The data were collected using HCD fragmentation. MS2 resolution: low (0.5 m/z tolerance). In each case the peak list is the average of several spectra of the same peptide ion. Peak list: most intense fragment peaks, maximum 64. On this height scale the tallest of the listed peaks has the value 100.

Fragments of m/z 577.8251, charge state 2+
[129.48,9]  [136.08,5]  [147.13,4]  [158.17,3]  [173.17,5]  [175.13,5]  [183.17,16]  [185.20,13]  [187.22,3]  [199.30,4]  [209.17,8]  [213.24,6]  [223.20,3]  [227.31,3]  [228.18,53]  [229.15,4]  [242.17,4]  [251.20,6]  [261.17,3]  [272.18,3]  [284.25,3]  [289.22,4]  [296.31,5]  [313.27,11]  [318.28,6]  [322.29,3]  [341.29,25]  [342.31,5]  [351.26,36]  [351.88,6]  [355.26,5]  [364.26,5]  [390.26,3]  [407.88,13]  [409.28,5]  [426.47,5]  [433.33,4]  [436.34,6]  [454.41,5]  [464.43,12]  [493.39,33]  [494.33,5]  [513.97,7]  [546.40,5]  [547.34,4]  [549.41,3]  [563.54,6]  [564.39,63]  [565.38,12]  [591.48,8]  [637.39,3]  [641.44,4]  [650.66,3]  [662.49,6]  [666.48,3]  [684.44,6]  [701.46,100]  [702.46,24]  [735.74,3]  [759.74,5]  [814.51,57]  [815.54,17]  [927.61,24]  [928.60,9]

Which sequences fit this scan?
{"GAVLLHAGFGGR": "firm"}

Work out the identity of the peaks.
701.46: y7, 564.39: y6, 814.51: y8, 228.18: b3, 351.26: y7^2, 493.39: y5, 341.29: b4, 927.61: y9, 702.46: y7 iso1, 815.54: y8 iso1, 407.88: y8^2, 464.43: y9^2, 565.38: y6 iso1, 313.27: a4, 928.60: y9 iso1, 591.48: b6, 662.49: b7, 684.44: y7-17, 454.41: b5, 426.47: a5, 175.13: y1, 494.33: y5 iso1, 546.40: y6-18, 289.22: y3, 158.17: y1-17, 549.41: y11^2, 272.18: y3-17